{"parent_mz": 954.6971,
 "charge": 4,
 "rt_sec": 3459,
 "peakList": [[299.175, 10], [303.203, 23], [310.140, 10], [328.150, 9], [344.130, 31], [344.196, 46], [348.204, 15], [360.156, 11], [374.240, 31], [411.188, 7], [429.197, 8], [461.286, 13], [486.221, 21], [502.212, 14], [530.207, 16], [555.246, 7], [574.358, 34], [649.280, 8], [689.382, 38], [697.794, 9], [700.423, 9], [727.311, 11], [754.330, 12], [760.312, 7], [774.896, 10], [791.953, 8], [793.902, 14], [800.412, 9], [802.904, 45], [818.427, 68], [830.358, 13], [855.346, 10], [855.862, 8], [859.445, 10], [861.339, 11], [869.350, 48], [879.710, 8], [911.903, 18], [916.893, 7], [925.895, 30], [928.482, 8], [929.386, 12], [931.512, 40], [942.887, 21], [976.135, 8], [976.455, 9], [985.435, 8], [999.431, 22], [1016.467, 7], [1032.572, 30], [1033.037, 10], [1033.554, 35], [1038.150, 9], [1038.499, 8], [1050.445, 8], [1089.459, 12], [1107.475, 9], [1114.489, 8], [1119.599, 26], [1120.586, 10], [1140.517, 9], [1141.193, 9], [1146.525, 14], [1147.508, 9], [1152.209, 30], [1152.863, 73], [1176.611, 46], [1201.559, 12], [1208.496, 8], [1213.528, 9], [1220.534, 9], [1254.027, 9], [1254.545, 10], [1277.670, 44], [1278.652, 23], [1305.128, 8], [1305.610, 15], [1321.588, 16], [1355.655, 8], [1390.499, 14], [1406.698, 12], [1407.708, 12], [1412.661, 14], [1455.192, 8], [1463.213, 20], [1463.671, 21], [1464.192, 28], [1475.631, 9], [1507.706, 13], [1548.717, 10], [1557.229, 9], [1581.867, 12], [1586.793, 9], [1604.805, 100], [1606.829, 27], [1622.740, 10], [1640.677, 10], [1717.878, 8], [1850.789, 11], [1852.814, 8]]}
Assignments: y3 +GVK = 303.203, y4 +A = 374.240, y6 +SI = 574.358, y7 +D = 689.382, y8 +E = 818.427, y9 +L = 931.512, y10 +T = 1032.572, y11 +S = 1119.599, y12 +G = 1176.611, y13 +T = 1277.670, y14 +E = 1406.698, y16 +PT = 1604.805, y16^2+ = 802.904, y17 +I = 1717.878, y17^2+ = 859.445, y20^2+ +PLH = 1033.037, y24^2+ = 1305.128, y25^2+ +T = 1355.655, y26^2+ +N = 1412.661, y27^2+ +T = 1463.213, y31^3+ = 1152.209, y8-H2O = 800.412, y16-H2O = 1586.793, y16-H2O^2+ = 793.902, b3-H2O = 344.196, b9-NH3 = 1089.459, b19-NH3^2+ = 1146.525, int PTE-H2O = 310.140, int PTE = 328.150, int PDM = 344.130, int HPL = 348.204, int FPD = 360.156, int PTET = 429.197, int PLHI = 461.286, int PTETG = 486.221, int PDMW = 530.207, y14 iso1 = 1407.708
Putative IDs:
1. ITFPDMWTNTC[+57.0215]C[+57.0215]SHPLHIPTETGSTLEDSIAGVK (almost certain)
Mods: carbamidomethylation on C11 and carbamidomethylation on C12
Chemical formula: C165H255N43O55S3
Error: -1.3 ppm
Protein match: Isopentenyl-diphosphate delta-isomerase IDI1 (IDI1, I1RZ92)
Protein positions: 100-133
Organism: Gibberella zeae
Observed mass: 3814.759 Da
Residues the ladder does not order: I1-F3, P4-W7, C11-H14, P15-H17, P19-T20, S29-I30, G32-K34

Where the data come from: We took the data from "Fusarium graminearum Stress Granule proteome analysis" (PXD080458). Organism(s): Fusarium graminearum. Experimental condition: extract: stress granule-enriched fraction. Enzymatic digestion was performed using trypsin. Run on Q Exactive.